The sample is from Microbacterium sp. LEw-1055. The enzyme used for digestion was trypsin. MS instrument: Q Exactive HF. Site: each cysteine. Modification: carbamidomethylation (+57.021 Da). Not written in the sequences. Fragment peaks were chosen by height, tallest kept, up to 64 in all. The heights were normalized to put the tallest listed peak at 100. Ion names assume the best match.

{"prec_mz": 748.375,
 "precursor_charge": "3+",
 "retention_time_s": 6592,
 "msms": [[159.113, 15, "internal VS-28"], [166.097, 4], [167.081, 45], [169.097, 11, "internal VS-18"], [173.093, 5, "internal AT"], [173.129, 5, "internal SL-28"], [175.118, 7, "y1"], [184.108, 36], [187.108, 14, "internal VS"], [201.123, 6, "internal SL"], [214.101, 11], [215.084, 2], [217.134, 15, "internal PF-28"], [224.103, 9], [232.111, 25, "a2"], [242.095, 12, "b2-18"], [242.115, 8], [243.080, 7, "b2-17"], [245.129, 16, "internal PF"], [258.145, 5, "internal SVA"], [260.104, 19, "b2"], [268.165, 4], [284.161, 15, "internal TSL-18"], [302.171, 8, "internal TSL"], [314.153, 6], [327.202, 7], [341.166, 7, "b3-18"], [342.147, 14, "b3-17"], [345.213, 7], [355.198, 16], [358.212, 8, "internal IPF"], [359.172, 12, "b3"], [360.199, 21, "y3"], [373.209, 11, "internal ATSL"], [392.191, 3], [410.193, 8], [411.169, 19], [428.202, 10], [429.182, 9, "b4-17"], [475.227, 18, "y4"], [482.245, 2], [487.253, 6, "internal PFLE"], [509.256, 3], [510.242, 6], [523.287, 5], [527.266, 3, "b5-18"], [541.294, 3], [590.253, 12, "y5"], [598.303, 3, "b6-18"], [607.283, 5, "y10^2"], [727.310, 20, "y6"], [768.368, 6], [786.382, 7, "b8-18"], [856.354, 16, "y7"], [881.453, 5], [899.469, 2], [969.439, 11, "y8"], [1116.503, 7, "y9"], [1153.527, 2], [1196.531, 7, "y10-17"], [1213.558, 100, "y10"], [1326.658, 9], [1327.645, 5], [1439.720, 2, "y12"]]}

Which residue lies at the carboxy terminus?
R, that is, arginine.

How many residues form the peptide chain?
20 residues long.

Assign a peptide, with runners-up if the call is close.
QMVSVATSLIPFLEHDDANR (confident)

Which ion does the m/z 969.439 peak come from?
m/z 969.439 represents y8, namely the last 8 residues (LEHDDANR), charge 1+.